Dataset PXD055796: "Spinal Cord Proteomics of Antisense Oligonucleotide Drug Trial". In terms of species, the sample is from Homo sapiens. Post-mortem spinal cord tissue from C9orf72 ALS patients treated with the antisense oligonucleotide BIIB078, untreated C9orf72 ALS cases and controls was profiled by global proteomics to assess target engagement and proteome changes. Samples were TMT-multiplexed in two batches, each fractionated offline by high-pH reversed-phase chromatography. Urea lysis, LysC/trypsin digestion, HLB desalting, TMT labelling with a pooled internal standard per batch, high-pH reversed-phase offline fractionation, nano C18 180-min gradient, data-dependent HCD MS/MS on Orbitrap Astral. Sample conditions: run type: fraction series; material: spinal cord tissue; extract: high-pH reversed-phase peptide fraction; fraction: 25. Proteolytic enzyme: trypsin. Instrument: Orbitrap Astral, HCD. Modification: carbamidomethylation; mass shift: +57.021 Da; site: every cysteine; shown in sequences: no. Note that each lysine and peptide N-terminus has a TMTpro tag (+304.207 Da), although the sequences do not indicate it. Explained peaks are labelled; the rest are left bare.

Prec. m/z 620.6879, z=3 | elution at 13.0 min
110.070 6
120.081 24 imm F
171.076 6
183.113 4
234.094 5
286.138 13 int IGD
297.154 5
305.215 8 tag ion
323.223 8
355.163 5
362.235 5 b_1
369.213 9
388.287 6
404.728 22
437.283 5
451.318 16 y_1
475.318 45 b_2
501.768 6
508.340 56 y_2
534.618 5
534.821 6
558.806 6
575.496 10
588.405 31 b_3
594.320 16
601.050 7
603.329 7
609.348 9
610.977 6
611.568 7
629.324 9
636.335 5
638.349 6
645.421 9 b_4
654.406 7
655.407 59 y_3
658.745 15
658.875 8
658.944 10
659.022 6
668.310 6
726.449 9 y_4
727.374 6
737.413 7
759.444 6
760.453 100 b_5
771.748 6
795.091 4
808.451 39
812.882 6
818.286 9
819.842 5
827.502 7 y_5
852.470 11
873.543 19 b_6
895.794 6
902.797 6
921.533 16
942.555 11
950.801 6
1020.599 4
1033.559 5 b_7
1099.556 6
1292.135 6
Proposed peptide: GLIGDLCTAFGK - 99%
Chemical formula: C71[13C]14H140N16[15N]4O23S
Precursor error: -2.9 ppm
Share of listed intensity explained: 50%
Bond coverage: 11 of 11
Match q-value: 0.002
Protein match: Importin subunit beta-1 (KPNB1, Q14974)
Species: Homo sapiens
Cleavage: one end was not made by the enzyme
Stretches of unproven order: none